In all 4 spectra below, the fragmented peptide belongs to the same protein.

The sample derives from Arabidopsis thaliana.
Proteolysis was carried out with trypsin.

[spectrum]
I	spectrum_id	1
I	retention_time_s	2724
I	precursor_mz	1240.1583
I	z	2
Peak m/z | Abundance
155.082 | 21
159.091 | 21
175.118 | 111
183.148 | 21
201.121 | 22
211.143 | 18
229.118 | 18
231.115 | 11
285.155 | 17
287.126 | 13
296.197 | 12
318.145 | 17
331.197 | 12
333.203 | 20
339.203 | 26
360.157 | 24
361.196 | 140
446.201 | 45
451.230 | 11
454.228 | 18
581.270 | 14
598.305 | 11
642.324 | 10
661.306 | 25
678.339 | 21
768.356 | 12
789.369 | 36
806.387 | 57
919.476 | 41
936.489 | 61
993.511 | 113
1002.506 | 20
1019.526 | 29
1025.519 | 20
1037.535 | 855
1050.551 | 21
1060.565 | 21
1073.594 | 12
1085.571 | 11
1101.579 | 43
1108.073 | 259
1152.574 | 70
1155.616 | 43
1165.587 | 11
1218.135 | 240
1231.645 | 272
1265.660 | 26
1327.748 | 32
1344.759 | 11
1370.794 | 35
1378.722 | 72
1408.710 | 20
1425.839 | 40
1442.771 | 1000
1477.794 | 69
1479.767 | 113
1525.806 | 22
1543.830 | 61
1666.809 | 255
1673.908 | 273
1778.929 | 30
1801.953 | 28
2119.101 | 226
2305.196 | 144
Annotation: 155.082 = int. PG, 175.118 = y1, 183.148 = int. PL-CO, 201.121 = int. ID-CO, 211.143 = int. PL, 229.118 = int. ID, 296.197 = int. PVV, 318.145 = int. PGY, 333.203 = a3, 339.203 = int. PLQ, 361.196 = b3, 446.201 = int. PGYQ, 451.230 = y3, 581.270 = y4-NH3, 598.305 = y4, 642.324 = int. PGYQPV, 661.306 = b6-NH3, 678.339 = b6, 789.369 = b7-NH3, 806.387 = b7, 919.476 = y7-NH3, 936.489 = y7, 1002.506 = b9, 1019.526 = y8-H2O, 1037.535 = y8, 1101.579 = b10, 1152.574 = y9, 1231.645 = parent-NH3++, 1265.660 = y10, 1327.748 = b12, 1378.722 = y11, 1442.771 = b13, 1477.794 = y12, 1525.806 = b14-H2O, 1543.830 = b14, 1673.908 = y14, 1801.953 = y15, 2119.101 = y18, 2305.196 = b20
First choice: FGRPGYQPVVLIDTPLQFFER
Confidence in the match: 99%

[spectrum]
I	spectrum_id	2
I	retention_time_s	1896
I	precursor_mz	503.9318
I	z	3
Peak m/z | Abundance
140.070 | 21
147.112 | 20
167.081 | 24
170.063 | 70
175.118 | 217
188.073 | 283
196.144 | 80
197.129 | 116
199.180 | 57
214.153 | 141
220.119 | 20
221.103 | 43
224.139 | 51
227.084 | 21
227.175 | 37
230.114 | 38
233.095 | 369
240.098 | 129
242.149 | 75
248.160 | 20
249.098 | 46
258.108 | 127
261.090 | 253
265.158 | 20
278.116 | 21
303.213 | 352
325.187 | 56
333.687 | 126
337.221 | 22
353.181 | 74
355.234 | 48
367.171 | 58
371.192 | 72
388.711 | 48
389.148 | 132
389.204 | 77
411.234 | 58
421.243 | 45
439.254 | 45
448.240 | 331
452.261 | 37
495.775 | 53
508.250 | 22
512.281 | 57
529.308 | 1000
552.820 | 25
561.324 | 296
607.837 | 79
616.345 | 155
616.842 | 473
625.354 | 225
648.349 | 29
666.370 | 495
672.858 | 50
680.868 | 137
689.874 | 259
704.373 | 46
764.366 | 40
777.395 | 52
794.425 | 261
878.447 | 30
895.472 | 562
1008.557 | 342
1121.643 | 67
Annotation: 175.118 = y1, 199.180 = int. LL-CO, 214.153 = int. QL-CO, 227.175 = int. LL, 230.114 = int. TQ, 233.095 = a2, 240.098 = int. EQ-H2O, 242.149 = int. QL, 258.108 = int. EQ, 261.090 = b2, 265.158 = y4++, 303.213 = y2, 333.687 = y5++, 353.181 = int. EQL-H2O, 355.234 = int. QLL, 367.171 = int. TQH, 371.192 = int. EQL, 388.711 = y6-H2O++, 389.148 = b3, 389.204 = y6-NH3++, 448.240 = y7++, 495.775 = y8-H2O++, 512.281 = y4-NH3, 529.308 = y4, 561.324 = y9++, 616.345 = y10-H2O++, 616.842 = y10-NH3++, 625.354 = y10++, 666.370 = y5, 680.868 = y11-H2O++, 689.874 = y11++, 777.395 = y6-NH3, 794.425 = y6, 878.447 = y7-NH3, 895.472 = y7, 1008.557 = y8, 1121.643 = y9
First choice: MEQLLTQHPEKR
Confidence in the match: 99%

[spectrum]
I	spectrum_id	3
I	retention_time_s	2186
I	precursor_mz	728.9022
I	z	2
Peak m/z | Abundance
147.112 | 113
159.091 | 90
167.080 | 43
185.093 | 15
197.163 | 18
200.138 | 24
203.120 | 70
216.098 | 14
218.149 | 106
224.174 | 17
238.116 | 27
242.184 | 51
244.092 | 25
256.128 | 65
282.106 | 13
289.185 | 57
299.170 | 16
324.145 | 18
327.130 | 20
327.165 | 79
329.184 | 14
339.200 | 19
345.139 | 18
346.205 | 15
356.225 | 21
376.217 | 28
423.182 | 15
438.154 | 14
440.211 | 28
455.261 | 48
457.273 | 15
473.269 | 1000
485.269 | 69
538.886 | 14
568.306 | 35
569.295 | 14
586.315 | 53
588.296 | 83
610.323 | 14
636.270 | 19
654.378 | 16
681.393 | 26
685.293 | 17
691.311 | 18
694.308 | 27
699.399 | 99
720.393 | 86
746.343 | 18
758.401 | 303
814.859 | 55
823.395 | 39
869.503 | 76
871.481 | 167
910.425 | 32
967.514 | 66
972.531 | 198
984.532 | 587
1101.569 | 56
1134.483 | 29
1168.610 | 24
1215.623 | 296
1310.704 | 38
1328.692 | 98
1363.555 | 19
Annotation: 147.112 = y1, 167.080 = int. PS-H2O, 185.093 = int. PS, 200.138 = y2-H2O, 216.098 = int. NE-CO, 218.149 = y2, 224.174 = b2-H2O, 238.116 = int. PSA-H2O, 242.184 = b2, 244.092 = int. NE, 256.128 = int. PSA, 289.185 = y3, 327.130 = int. NET-H2O, 327.165 = int. PSAA, 339.200 = b3-NH3, 345.139 = int. NET, 356.225 = b3, 376.217 = y4, 455.261 = y5-H2O, 457.273 = a4, 473.269 = y5, 485.269 = b4, 568.306 = b5-H2O, 569.295 = b5-NH3, 586.315 = b5, 588.296 = y6, 681.393 = b6-H2O, 699.399 = b6, 720.393 = parent-NH3++, 758.401 = y8, 869.503 = b8, 871.481 = y9, 967.514 = b9-NH3, 972.531 = y10, 984.532 = b9, 1101.569 = y11, 1168.610 = b11, 1215.623 = y12, 1310.704 = b13, 1328.692 = y13
First choice: KLNETIGLDPSAAK
Confidence in the match: 99%

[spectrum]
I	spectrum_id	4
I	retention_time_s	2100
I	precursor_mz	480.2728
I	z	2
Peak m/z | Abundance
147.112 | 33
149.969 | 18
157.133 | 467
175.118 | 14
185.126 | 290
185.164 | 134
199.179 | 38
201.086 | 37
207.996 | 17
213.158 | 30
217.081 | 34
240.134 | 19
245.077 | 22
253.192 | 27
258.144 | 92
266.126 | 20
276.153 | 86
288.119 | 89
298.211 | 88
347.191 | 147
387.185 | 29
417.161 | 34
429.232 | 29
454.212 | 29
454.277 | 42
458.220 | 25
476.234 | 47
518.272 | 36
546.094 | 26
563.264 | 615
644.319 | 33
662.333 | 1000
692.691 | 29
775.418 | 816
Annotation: 147.112 = y1, 157.133 = a2, 185.126 = b2, 185.164 = int. IV-CO, 201.086 = int. EA, 213.158 = int. IV, 217.081 = int. SE, 258.144 = y2-H2O, 276.153 = y2, 288.119 = int. SEA, 298.211 = b3, 347.191 = y3, 387.185 = int. VSEA, 417.161 = int. SEAE, 429.232 = int. IVSE, 458.220 = y4-H2O, 476.234 = y4, 563.264 = y5, 644.319 = y6-H2O, 662.333 = y6, 775.418 = y7
First choice: ALIVSEAEK
Confidence in the match: 99%

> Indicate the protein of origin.
Alpha,alpha-trehalose-phosphate synthase [UDP-forming] 5 (TPS5, O23617).

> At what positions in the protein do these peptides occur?
MEQLLTQHPEKR (356-367), FGRPGYQPVVLIDTPLQFFER (404-424), KLNETIGLDPSAAK (459-472), ALIVSEAEK (509-517).

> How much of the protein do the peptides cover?
The coverage comes to 56 of 862 residues, or 6%.